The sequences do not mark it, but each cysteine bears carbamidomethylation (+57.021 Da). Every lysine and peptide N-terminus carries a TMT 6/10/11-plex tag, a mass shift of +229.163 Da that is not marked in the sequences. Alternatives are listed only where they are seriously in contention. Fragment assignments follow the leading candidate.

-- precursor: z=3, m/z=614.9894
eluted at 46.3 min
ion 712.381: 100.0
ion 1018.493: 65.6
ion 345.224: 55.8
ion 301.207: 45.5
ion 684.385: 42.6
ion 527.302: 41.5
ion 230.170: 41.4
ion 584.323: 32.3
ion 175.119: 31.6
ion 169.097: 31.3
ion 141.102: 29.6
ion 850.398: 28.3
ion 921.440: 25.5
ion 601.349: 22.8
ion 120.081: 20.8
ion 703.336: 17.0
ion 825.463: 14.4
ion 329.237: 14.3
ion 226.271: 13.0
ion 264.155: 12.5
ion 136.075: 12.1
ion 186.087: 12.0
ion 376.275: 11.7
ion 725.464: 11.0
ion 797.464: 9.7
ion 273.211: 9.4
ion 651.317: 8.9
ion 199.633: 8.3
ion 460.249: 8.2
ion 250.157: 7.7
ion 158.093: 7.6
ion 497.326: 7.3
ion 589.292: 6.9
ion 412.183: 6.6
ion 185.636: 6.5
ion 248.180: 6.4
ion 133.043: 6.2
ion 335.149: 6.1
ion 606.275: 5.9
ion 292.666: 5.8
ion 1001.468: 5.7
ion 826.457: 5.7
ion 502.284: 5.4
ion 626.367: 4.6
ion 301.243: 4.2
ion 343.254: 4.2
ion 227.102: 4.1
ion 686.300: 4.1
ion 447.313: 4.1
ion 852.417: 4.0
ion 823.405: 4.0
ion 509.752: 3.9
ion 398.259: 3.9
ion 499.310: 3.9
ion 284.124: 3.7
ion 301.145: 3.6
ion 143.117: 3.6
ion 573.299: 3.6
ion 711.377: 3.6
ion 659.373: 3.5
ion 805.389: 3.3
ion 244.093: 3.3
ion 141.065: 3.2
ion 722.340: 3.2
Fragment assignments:
175.12 → y1
345.22 → y3
460.25 → y4
589.29 → y5
703.34 → y6
850.40 → y7
921.44 → y8
1018.49 → y9
509.75 → y9^2
301.21 → b1
398.26 → b2
527.30 → b3
584.32 → b4
712.38 → b5
825.46 → b6
158.09 → y1-NH3
1001.47 → y9-NH3
273.21 → a1
499.31 → a3
684.39 → a5
141.10 → internal-PA-CO
169.10 → internal-PA
186.09 → internal-GQ
227.10 → internal-PE
244.09 → internal-NE
284.12 → internal-PEG
412.18 → internal-PEGQ
120.08 → immonium F
230.17 → tag ion
Candidate: APEGQLPAFNEDGLR
ID confidence: near certain
Other candidates: none
Modifications: only the fixed ones
Precursor mass error: -0.6 ppm
Share of listed intensity explained: 74%
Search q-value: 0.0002
Protein's organism: Homo sapiens

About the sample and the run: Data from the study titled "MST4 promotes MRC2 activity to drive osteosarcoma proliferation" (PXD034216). Species of origin: Homo sapiens. Conditions of this sample: strain: SaOS-2; material: osteosarcoma cells; tmt mix: MST4 overexpression and empty vector control, three replicates each. enzyme=trypsin. The spectra come from Orbitrap Fusion, and fragmentation was by HCD.